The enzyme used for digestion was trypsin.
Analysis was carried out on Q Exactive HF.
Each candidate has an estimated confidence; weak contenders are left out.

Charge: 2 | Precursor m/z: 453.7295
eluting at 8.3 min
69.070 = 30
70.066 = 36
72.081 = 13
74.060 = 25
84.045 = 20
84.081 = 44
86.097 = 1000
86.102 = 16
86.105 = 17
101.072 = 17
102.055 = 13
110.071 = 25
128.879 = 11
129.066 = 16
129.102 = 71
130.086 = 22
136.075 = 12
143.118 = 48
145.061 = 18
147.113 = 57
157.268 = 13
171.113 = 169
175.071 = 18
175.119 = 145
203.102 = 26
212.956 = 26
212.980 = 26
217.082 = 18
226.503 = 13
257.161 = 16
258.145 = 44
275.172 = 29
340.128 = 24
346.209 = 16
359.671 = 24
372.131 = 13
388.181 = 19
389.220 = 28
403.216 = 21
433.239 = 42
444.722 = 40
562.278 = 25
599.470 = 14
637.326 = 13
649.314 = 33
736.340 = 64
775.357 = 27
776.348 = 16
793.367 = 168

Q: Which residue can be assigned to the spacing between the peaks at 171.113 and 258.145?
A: The match is serine (S): gap 87.032, residue mass 87.032.

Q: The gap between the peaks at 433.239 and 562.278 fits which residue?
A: The match is glutamate (E): gap 129.039, residue mass 129.043.

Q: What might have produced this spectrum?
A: IGSSESAQK
Match probability: 99%

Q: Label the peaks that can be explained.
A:
84.045: imm(E-H2O)
84.081: imm(K-NH3)
86.097: imm(L/I)
101.072: imm(Q)
102.055: imm(E)
129.102: y1-H2O
130.086: y1-NH3
143.118: a2
145.061: int. GS
147.113: y1
171.113: b2
175.071: int. SS
217.082: int. SE
257.161: y2-H2O
258.145: b3
275.172: y2
346.209: y3
359.671: y7-H2O++
388.181: y8-H2O++
433.239: y4
444.722: prec-H2O++
562.278: y5
649.314: y6
736.340: y7
775.357: y8-H2O
776.348: y8-NH3
793.367: y8

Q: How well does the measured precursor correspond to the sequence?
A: Theoretical m/z = 453.7300, thus error = -1.1 ppm.

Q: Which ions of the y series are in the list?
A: y1, y2, y3, y4, y5, y6, y7 and y8.